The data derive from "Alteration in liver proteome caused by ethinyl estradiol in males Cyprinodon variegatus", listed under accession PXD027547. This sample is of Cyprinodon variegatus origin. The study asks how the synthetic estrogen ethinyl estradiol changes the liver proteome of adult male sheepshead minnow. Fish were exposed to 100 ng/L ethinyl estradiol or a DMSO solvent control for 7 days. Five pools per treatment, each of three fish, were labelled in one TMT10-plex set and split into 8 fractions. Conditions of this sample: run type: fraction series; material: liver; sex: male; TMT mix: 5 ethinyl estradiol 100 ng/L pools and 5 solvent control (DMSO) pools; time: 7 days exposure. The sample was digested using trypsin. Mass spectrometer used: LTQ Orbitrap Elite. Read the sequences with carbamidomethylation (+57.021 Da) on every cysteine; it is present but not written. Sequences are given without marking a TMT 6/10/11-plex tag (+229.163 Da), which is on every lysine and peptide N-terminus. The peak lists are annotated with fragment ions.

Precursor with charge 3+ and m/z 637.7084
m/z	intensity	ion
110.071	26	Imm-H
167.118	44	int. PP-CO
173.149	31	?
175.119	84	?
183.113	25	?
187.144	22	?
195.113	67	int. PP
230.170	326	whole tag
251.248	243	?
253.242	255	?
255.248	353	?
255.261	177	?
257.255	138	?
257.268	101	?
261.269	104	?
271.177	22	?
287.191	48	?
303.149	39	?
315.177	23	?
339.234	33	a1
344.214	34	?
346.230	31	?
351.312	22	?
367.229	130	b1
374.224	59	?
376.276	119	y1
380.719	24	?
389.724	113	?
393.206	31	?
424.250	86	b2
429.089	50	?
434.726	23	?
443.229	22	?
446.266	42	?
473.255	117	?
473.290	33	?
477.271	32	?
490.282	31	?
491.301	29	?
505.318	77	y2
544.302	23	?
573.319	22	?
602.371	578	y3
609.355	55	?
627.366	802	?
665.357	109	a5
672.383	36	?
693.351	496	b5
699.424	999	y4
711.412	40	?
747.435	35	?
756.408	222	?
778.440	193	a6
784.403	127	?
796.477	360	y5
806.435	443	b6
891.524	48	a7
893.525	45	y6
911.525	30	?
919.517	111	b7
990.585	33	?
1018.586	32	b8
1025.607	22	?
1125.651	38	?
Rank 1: HGPN[Deamidated]GLIVPPPPEK (confidence 0.95)
Modified residues: deamidation on N4; Formula: C83[13C]8H145N19[15N]2O23; Monoisotopic mass: 1910.1031 Da; Cleavages seen: 11 of 13; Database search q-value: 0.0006; From protein: Sorting nexin-1 (A0A3Q2CTD2); Taxon: Cyprinodon variegatus; Neutral mass: 1910.103 Da